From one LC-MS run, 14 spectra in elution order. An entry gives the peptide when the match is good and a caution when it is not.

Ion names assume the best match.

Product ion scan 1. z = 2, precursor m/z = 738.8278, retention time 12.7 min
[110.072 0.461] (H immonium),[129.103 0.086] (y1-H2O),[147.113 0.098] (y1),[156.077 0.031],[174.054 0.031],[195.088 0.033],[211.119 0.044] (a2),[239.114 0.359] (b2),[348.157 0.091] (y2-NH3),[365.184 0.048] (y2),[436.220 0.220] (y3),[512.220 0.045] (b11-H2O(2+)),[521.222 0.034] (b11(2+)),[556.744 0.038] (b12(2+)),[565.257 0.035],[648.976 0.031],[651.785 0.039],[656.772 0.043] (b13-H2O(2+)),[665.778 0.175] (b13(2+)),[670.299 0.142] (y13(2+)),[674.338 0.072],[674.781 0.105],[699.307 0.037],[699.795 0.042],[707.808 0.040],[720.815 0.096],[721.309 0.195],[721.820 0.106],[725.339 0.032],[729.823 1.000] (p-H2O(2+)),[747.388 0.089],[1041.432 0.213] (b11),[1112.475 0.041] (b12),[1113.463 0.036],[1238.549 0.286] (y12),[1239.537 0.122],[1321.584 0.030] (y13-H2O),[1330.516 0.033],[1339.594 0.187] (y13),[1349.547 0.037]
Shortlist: {"HTGGGRESGSDAW[Dioxidation]K": 0.40, "something else": 0.60}

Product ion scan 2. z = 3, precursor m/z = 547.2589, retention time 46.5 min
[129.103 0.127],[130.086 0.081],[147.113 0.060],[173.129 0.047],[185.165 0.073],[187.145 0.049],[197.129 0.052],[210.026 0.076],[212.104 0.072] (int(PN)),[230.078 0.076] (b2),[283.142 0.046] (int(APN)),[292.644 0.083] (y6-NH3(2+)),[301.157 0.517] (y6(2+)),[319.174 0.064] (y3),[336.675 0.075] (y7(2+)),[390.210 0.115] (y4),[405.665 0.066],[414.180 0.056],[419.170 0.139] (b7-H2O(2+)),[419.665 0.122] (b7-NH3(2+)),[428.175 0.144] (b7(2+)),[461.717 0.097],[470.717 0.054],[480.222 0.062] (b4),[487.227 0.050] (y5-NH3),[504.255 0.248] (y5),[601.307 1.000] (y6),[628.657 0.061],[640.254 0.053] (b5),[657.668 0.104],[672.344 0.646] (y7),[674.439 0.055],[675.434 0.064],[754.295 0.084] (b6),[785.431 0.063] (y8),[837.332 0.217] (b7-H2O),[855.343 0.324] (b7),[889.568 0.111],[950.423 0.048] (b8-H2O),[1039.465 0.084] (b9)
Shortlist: {"N[Deamidated]NIHC[Carbamidomethyl]NTIAPNAGSR": 0.60, "NN[Deamidated]IHC[Carbamidomethyl]NTIAPNAGSR": 0.40}
Positional isomers that this scan does not fully resolve.

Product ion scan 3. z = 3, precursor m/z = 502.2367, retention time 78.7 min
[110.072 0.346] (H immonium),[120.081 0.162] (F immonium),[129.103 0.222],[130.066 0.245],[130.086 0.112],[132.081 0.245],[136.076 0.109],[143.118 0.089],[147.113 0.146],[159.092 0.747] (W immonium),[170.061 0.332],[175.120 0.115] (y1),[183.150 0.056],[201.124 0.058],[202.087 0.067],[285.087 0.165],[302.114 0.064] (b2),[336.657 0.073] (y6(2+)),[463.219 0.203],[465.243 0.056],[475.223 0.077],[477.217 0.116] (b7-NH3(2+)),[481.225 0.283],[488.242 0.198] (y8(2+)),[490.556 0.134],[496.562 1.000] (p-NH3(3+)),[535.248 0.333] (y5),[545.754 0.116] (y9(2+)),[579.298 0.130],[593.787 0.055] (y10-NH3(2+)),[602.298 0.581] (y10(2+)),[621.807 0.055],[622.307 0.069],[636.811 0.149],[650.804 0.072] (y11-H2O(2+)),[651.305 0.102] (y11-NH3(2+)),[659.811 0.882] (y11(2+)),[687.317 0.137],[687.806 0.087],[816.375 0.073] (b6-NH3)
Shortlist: {"WDLDRFHGTS[Formyl]SR": 0.35, "WDLDRFHGTSS[Formyl]R": 0.35, "WDLDRFHGT[Formyl]SSR": 0.15}
Positional isomers that this scan does not fully resolve.

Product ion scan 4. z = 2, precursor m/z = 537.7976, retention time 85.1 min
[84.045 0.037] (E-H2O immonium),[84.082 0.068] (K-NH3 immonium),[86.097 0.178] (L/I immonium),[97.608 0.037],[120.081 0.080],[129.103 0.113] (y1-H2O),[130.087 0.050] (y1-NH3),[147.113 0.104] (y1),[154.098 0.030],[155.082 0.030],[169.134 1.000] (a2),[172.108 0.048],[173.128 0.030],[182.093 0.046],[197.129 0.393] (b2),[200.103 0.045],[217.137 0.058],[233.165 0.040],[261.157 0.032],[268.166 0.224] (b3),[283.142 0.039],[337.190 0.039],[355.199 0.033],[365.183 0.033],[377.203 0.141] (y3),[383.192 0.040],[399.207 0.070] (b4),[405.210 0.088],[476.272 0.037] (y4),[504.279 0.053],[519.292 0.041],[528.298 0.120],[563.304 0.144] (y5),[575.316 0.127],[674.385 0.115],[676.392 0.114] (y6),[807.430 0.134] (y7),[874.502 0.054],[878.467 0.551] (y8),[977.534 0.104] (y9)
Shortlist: {"PVAMISVTEK": 0.99}

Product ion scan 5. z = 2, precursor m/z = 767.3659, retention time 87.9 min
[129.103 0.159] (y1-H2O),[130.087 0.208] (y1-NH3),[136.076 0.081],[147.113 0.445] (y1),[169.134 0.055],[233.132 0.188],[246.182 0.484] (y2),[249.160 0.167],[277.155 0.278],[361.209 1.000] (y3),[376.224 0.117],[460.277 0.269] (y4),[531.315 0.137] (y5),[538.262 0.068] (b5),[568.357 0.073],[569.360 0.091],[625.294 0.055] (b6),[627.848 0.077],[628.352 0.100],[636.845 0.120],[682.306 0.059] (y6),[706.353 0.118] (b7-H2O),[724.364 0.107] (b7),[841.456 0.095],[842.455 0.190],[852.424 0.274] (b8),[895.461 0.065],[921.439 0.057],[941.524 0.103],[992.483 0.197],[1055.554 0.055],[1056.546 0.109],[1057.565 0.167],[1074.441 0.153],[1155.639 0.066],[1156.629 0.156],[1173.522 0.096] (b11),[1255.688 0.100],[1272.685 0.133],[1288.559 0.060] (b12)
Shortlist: {"SALEHSVQC[Trioxidation]AVDVK": 0.90}

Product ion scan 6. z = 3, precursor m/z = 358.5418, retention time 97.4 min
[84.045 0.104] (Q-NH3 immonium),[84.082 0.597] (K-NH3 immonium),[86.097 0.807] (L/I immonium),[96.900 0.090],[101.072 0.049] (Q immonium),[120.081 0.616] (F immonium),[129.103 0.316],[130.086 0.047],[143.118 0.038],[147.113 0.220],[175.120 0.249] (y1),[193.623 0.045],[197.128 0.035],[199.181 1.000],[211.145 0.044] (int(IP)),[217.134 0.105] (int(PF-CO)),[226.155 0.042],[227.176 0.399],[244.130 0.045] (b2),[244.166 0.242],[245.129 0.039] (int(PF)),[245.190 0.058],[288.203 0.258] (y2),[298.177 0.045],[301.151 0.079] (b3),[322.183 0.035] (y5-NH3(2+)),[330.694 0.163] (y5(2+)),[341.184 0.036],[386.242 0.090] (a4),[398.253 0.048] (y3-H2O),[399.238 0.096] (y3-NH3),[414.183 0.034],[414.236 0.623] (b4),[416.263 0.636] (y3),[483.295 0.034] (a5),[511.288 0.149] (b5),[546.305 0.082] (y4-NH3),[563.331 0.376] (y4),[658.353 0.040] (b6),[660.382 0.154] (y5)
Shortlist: {"KN[Deamidated]GIPFQLR": 0.99}

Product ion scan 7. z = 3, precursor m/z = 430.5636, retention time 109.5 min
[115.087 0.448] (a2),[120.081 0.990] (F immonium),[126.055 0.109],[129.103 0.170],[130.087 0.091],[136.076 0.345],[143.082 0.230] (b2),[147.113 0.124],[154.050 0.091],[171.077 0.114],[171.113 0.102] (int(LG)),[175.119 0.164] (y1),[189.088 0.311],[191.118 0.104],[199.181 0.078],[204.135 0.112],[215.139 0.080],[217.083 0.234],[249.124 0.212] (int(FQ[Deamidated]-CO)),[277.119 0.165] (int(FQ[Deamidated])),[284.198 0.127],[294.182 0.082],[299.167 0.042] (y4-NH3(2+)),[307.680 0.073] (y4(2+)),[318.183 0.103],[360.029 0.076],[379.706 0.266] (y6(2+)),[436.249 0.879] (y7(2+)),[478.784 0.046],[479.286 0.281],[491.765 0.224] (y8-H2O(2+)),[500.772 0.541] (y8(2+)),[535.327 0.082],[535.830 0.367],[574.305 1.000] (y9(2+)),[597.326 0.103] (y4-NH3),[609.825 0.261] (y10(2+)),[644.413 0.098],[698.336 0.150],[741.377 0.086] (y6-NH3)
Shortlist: {"AAFQ[Deamidated]LGSPWRR": 0.99}

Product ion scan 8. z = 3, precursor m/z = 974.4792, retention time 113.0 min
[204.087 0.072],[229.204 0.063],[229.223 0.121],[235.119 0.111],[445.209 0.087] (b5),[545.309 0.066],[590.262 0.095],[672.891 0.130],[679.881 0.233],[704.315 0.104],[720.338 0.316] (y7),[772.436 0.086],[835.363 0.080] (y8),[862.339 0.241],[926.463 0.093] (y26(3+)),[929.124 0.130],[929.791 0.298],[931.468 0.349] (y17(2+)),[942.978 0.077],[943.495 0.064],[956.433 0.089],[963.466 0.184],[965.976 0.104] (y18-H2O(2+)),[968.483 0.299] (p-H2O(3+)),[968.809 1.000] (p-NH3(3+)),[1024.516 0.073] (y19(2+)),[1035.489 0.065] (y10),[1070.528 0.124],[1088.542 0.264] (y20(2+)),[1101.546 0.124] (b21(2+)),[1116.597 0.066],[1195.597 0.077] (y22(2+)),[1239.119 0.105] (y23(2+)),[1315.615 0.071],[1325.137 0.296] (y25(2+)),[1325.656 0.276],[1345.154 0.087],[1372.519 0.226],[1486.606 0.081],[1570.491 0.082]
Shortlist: {"SGKGDSTLQVSSRLNENLTVN[Deamidated]GGGWSEK": 0.90}

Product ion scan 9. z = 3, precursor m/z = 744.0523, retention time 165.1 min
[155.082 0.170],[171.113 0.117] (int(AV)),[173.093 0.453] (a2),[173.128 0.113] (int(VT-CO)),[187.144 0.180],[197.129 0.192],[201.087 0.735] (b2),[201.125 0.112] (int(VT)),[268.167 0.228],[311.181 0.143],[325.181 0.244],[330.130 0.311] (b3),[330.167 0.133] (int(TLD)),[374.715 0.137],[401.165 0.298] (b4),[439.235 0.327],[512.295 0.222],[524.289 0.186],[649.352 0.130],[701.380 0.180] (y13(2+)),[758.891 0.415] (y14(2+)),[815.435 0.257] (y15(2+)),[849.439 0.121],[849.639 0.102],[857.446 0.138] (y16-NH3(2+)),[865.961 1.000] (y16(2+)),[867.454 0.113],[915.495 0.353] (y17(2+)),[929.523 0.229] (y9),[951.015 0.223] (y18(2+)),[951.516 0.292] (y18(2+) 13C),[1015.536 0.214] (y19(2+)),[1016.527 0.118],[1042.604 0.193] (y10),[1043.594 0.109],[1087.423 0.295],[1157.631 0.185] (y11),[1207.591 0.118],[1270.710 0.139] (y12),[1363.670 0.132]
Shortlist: {"AEEAVTLDMLDLGAARANLEK": 0.99}

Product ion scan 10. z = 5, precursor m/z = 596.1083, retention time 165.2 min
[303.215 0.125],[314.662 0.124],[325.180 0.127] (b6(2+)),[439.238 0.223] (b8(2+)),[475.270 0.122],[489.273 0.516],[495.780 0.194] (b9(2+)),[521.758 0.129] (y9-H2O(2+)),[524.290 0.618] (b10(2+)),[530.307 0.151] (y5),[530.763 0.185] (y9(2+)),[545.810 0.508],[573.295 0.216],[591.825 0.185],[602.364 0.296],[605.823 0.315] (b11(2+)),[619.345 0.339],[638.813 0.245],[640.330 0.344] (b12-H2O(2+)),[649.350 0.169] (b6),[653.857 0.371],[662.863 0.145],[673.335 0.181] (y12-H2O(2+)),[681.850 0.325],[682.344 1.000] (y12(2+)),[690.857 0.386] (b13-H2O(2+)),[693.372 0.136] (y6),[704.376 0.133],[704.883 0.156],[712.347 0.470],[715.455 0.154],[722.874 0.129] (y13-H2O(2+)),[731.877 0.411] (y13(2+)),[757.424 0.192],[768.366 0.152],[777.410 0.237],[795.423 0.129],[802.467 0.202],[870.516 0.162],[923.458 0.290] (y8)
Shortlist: {"RAVNAHVELGYSTLVGVFHTEYGALNR as its M+3 isotope": 0.90}

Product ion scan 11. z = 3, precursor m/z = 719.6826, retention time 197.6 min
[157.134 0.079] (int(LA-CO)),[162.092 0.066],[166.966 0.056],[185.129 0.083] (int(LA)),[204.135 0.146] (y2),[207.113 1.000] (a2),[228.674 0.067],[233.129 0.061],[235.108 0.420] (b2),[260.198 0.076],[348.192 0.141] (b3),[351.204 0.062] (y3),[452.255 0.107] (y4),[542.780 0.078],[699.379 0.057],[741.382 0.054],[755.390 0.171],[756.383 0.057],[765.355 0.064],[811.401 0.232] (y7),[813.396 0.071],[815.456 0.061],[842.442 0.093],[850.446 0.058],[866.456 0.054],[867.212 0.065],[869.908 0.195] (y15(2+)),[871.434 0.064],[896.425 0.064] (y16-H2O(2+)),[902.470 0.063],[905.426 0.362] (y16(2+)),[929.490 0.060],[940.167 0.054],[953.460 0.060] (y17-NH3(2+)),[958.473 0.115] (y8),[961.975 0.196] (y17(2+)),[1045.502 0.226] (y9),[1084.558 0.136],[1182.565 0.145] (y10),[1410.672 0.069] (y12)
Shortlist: {"SFLANDVDLHSFPFDTFGK": 0.99}

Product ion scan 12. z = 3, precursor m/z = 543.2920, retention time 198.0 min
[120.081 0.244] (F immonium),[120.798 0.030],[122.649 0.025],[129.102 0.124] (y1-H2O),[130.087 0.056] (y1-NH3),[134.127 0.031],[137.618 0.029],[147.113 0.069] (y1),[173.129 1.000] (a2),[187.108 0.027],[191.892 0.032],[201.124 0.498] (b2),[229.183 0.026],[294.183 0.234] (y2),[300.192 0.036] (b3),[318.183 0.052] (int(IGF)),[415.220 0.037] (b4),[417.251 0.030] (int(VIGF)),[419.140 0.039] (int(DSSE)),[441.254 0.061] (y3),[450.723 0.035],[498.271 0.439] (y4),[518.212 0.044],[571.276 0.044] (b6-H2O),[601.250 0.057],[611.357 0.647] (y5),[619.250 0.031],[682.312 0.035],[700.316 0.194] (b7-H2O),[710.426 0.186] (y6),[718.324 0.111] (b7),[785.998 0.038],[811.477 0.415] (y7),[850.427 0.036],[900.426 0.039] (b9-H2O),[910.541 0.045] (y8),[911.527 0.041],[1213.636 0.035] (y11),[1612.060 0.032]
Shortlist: {"SLVDSSEVTVIGFFK": 0.99}

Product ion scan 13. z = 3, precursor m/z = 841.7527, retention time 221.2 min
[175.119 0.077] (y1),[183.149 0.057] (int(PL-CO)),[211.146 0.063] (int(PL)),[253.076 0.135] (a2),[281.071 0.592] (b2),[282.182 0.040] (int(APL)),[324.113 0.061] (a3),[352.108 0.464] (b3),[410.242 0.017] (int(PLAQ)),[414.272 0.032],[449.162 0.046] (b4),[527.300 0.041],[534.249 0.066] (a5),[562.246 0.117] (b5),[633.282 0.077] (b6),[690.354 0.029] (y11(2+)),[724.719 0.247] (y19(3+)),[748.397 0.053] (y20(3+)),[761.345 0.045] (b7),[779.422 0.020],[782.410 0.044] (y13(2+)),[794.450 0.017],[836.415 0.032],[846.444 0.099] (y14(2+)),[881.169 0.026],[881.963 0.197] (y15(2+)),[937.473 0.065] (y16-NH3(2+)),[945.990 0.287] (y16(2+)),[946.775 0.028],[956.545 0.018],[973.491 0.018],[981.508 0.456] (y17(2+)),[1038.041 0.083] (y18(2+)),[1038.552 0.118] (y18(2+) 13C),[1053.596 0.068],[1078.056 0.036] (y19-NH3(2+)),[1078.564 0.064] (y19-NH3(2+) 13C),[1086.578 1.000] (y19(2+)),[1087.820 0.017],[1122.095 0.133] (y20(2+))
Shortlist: {"C[Pyro-carbamidomethyl]HAPLAQAQALVTSELERFQDR": 0.40, "something else": 0.60}

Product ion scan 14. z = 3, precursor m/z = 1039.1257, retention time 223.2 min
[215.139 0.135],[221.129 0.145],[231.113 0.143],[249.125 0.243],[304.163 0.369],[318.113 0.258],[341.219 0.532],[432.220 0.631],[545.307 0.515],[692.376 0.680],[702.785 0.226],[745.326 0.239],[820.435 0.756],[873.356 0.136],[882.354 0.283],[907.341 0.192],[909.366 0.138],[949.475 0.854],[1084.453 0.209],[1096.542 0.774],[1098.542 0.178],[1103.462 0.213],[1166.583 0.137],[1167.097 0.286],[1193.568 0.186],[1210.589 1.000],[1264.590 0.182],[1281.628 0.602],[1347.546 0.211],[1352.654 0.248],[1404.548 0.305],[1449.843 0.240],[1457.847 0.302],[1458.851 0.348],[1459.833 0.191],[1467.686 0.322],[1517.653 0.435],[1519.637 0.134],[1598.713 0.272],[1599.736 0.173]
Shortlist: unknown

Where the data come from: Source species: Mus musculus. Digestion protease: trypsin. Spectra were recorded on Q Exactive using HCD fragmentation.